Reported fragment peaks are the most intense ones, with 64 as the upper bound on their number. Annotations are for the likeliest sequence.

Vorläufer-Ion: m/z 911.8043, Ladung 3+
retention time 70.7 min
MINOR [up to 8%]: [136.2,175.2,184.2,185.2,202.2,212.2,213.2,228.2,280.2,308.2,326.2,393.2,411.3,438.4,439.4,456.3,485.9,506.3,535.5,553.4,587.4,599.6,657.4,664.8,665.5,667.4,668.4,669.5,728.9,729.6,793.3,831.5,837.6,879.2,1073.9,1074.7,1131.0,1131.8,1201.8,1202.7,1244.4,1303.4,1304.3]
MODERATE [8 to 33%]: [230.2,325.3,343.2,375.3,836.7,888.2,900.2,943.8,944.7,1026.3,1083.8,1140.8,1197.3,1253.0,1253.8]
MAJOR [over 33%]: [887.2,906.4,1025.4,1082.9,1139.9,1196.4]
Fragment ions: y1 at 175.2, y3 at 375.3, y5 at 587.4, y8(2+) at 485.9, y9(2+) at 535.5, y10(2+) at 599.6, y12(2+) at 728.9, y13(2+) at 793.3, y14(2+) at 836.7, y15(2+) at 887.2, y16(2+) at 943.8, y17(2+) at 1025.4, y18(2+) at 1082.9, y19(2+) at 1139.9, y20(2+) at 1196.4, y21(2+) at 1253.0, y22(2+) at 1303.4, b2 at 230.2, b3 at 343.2, b4 at 456.3, b2-H2O at 212.2, b3-H2O at 325.3, b4-H2O at 438.4, b4-NH3 at 439.4, b6-H2O at 667.4, b6-NH3 at 668.4, b7-NH3 at 831.5, a2 at 202.2, a6 at 657.4, Imm-Y at 136.2, b6-NH3 isotope at 669.5
Peptide matches: {"QTILNDYITSQQMQVNLRPDVTR": "99%"}
Calculated monoisotopic mass: 2732.3916 Da | Precursor mass error: -0.2 ppm | Intensity explained: 58% | Bond coverage: 17 of 22 | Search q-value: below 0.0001 | Protein match: Nuclear receptor corepressor 1 (Ncor1, Q60974) | Position in protein: 1617-1639 | Taxon: Mus musculus

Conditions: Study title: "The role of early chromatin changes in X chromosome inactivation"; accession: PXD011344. The sample material stems from Mus musculus. Sample details: strain: TX1072 female embryonic stem cell line or derived clone; material: embryonic stem cell nuclear extract; extract: anti-FLAG immunoprecipitation, on-bead digest. enzyme=trypsin. The spectra come from Orbitrap Fusion, and fragmentation was by HCD. Fragment m/z values are accurate only to about 0.5.